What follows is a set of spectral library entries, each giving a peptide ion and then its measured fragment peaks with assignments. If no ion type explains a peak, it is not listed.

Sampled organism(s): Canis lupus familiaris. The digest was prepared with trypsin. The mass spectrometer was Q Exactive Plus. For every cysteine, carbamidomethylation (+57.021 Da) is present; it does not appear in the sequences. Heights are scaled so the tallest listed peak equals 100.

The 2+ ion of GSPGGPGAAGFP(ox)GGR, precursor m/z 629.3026
101.071	7	internal GA-28
112.087	6	R-17 immonium
115.087	14	internal AA-28
117.066	5	a2
120.081	9	F immonium
127.087	27	internal PG-28
129.066	9	internal GA
143.082	16	internal AA
145.061	7	b2
155.081	68	internal PG
171.076	5	internal P(ox)G
175.119	28	y1
212.103	59	internal PGG
214.117	10	a3
224.103	13	b3-18
226.119	20	internal PGA
232.140	7	y2
269.124	10	internal GGPG
283.140	17	internal GPGA
289.162	8	y3
297.157	10	internal PGAA
299.136	6	b4
338.145	14	b5-18
354.178	11	internal PGAAG
356.156	7	b5
366.176	14	y8-17^2
402.210	69	y4
437.214	23	internal PGGPGA
451.728	50	y10^2
480.242	16	y11^2
549.279	17	y5
557.276	63	y13^2
606.299	95	y6
677.336	100	y7
748.373	30	y8
805.395	45	y9
902.447	66	y10
959.471	28	y11
1016.491	63	y12
Confidence: 0.90